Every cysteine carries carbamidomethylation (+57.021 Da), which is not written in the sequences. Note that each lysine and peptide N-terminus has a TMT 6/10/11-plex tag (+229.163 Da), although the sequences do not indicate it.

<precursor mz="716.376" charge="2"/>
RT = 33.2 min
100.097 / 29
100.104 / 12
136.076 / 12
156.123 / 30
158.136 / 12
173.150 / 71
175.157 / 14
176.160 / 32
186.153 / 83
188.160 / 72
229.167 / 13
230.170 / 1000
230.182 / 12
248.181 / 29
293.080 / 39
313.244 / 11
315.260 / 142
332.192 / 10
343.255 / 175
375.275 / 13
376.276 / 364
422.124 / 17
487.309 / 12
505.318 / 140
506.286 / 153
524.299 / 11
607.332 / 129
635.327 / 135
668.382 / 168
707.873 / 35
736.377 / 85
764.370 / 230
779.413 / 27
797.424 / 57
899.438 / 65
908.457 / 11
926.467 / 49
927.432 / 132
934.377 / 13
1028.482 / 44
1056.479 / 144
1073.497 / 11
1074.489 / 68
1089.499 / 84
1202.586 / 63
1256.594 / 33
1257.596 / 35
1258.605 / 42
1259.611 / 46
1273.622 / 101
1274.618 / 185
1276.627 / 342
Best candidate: LM[+31.9898]EEYEK
P(correct): 0.90
Modifications: dioxidation on M2; Chemical formula: C57[13C]8H104N10[15N]2O21S; Explained intensity: 71%; Bond coverage: 6 of 6; Protein match: Alpha-actinin-3 (Actn3, O88990); Protein's organism: Mus musculus; Precursor neutral mass: 1430.737 Da; Residues whose order the peaks leave open: none
What each peak is:
100.097 / 29 (n/a)
100.104 / 12 (n/a)
136.076 / 12 (imm(Y))
156.123 / 30 (n/a)
158.136 / 12 (n/a)
173.150 / 71 (n/a)
175.157 / 14 (n/a)
176.160 / 32 (n/a)
186.153 / 83 (n/a)
188.160 / 72 (n/a)
229.167 / 13 (n/a)
230.170 / 1000 (intact tag)
230.182 / 12 (n/a)
248.181 / 29 (n/a)
293.080 / 39 (int(M[+31.9898]E))
313.244 / 11 (n/a)
315.260 / 142 (a1+)
332.192 / 10 (n/a)
343.255 / 175 (b1+)
375.275 / 13 (n/a)
376.276 / 364 (y1+)
422.124 / 17 (int(M[+31.9898]EE))
487.309 / 12 (y2-H2O+)
505.318 / 140 (y2+)
506.286 / 153 (b2+)
524.299 / 11 (n/a)
607.332 / 129 (a3+)
635.327 / 135 (b3+)
668.382 / 168 (y3+)
707.873 / 35 (n/a)
736.377 / 85 (a4+)
764.370 / 230 (b4+)
779.413 / 27 (y4-H2O+)
797.424 / 57 (y4+)
899.438 / 65 (a5+)
908.457 / 11 (y5-H2O+)
926.467 / 49 (y5+)
927.432 / 132 (b5+)
934.377 / 13 (n/a)
1028.482 / 44 (a6+)
1056.479 / 144 (b6+)
1073.497 / 11 (n/a)
1074.489 / 68 (n/a)
1089.499 / 84 (y6+)
1202.586 / 63 (n/a)
1256.594 / 33 (n/a)
1257.596 / 35 (n/a)
1258.605 / 42 (n/a)
1259.611 / 46 (n/a)
1273.622 / 101 (n/a)
1274.618 / 185 (n/a)
1276.627 / 342 (n/a)

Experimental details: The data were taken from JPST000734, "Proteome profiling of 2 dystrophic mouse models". Species sampled: Mus musculus. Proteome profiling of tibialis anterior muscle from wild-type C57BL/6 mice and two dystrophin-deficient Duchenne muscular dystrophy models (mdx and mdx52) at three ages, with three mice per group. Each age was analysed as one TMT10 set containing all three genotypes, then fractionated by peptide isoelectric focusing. Experimental condition: strain: C57BL/6 background; material: tibialis anterior muscle; health: mixed: healthy and Duchenne muscular dystrophy models; multiplexed genotypes: wild type, mdx, mdx52 (3 mice each); fraction: IEF fraction 40. Digestion: trypsin. Spectra were acquired by HCD fragmentation; the instrument was Q Exactive.